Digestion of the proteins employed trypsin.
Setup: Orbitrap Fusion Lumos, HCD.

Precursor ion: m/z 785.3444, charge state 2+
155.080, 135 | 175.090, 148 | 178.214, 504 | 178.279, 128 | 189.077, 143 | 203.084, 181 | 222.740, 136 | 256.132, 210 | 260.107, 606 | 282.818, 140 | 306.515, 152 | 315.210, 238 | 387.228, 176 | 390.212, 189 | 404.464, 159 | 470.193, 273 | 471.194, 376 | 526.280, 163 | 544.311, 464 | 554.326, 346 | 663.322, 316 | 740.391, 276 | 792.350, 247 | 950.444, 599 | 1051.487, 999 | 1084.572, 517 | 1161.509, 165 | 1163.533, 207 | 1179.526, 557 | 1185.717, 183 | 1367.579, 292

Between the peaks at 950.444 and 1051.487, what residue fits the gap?
The gap comes to 101.043. The residue that fits is threonine (T), residue mass 101.048.

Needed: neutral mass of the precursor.
Applying (m/z − 1.00728) × 2 yields 1568.674 Da.

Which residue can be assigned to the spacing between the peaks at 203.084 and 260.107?
The spacing of 57.023 matches glycine (G), whose residue mass is 57.021.

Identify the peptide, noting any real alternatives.
MAGMQTSAESWGTGR - almost certain

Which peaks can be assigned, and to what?
390.212: y4
663.322: y6
792.350: y7
950.444: y9
1051.487: y10
1179.526: y11
1367.579: y13
203.084: b2
260.107: b3
1161.509: y11-H2O
175.090: a2

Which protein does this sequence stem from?
Uncharacterized protein (I4F81_006008, A0ACC3C032, Pyropia yezoensis), residues 56 to 70.

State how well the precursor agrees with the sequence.
m/z calculated: 785.3429. Resulting error: +2.0 ppm.